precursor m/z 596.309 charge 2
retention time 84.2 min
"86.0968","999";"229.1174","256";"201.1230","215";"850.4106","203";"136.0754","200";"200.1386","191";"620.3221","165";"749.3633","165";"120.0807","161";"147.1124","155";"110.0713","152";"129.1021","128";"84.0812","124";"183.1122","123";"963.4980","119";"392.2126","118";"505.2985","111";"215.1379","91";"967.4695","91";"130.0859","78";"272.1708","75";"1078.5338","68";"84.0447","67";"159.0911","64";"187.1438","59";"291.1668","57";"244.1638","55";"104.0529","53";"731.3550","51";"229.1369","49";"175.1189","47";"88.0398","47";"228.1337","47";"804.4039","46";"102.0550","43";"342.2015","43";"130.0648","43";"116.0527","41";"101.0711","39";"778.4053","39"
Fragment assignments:
84.0447 → E-H2O immonium
84.0812 → K-NH3 immonium
86.0968 → L/I immonium
88.0398 → D immonium
102.0550 → E immonium
129.1021 → y1-H2O
130.0859 → y1-NH3
147.1124 → y1
187.1438 → int. LT-CO
201.1230 → a2
215.1379 → int. LT
229.1174 → b2
291.1668 → y3
342.2015 → b3
392.2126 → y4
505.2985 → y5
620.3221 → y6
731.3550 → y7-H2O
749.3633 → y7
850.4106 → y8
963.4980 → y9
1078.5338 → y10
Putative IDs:
- LDLTEN(deam)LTGSK [secure]
Mods: deamidation on N6
Share of listed intensity explained: 69%
Backbone bonds with an ion: 9 of 10
Source protein: Proliferation marker protein Ki-67 (MKI67, P46013)
Protein's organism: Homo sapiens

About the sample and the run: Taxon: Homo sapiens. Sample details: strain: K562; treatment: none (nuclear proteome); extract: nuclear extract, FASP digest; method: label-free, SAX fractionation; fraction: SAX pH 6. Enzyme: trypsin. Fragmentation by HCD.